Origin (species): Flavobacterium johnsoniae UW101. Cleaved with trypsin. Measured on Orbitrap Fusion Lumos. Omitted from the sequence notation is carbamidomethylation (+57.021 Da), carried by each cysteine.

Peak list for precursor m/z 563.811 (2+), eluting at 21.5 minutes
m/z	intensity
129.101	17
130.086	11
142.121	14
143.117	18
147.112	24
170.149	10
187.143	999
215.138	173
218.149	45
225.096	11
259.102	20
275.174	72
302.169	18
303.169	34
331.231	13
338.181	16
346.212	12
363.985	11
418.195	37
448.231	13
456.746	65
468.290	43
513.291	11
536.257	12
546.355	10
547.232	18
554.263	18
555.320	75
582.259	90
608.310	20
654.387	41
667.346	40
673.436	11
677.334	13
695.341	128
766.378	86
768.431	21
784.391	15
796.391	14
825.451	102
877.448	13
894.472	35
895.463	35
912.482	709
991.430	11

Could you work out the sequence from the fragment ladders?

The precursor has m/z 563.811 and charge 2+, which gives a neutral mass of 1125.607 Da.

y ions in order from the C-terminus, measured from water plus a proton (19.018):
y1 147.112: +128.094 = K
y2 218.149: +71.037 = A
y3 331.231: +113.082 = L/I
y4 468.290: +137.059 = H
y5 555.320: +87.030 = S
y6 654.387: +99.067 = V
y7 768.431: +114.044 = N
y8 825.451: +57.020 = G
y9 912.482: +87.031 = S
What is left from the last y ion to MH+: 214.13 = a gap, perhaps L/I + T

b ladder (N-terminus first), start = proton (1.007):
b2 215.138: +214.131 = a gap, perhaps L/I + T
b3 302.169: +87.031 = S
b? 796.391: +494.222 = residues left unassigned
Taking water and the last b ion from MH+ leaves 312.21 = a mass that would fit R + R

So far the sequence reads <gap 214.131>SGNVSHLAK, with masses in place of the unread parts. Read L as L or I.

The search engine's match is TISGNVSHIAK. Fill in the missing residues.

TI accounts for the 214.131 gap (calc. 214.132).
The whole peptide comes to 1125.614 Da, against 1125.607 measured.

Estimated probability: 99%
Peak labels: 187.14 = a_2; 912.48 = y_9; 215.14 = b_2; 825.45 = y_8; 555.32 = y_5; 456.75 = y_9 2+; 218.15 = y_2; 468.29 = y_4; 654.39 = y_6; 894.47 = y_9-H2O; 895.46 = y_9-NH3; 147.11 = y_1; 768.43 = y_7; 259.10 = internal-SGN; 302.17 = b_3; 129.10 = y_1-H2O; 338.18 = internal-SHI; 796.39 = b_8; 331.23 = y_3; 448.23 = y_9-NH3 2+; 513.29 = y_10 2+; 225.10 = internal-SH; 130.09 = y_1-NH3